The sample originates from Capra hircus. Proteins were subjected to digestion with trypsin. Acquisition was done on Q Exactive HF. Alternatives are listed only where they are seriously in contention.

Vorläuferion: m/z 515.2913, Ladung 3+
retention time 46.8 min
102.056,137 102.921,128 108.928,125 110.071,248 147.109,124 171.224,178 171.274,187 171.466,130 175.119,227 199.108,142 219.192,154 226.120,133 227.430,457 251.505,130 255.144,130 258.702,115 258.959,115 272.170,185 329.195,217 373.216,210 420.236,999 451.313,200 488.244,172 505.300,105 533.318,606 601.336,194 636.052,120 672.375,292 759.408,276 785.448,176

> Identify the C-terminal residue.
R (arginine).

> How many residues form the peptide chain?
The peptide has 11 residues.

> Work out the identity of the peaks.
b1 420.236 | b2 533.318 | y6 672.375 | b4 759.408 | y1 175.119 | y3 373.216 | y5 601.336 | y2 272.170 | y7 785.448 | y4 488.244 | int TP 199.108 | imm(E) 102.056 | y2-17 255.144

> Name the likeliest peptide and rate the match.
(itraq8)-DLPELALDTPR
Probability: 99%
Other possibilities: none found

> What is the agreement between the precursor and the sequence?
m/z calculated: 515.2926. Resulting error: -2.6 ppm.

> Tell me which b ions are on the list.
b1, b2 and b4.

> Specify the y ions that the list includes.
y1, y2, y3, y4, y5, y6 and y7.

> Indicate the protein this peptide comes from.
Programmed cell death protein 4 (PDCD4, A0A452FMX5), residues 290 to 300 (shared; other genes: 1).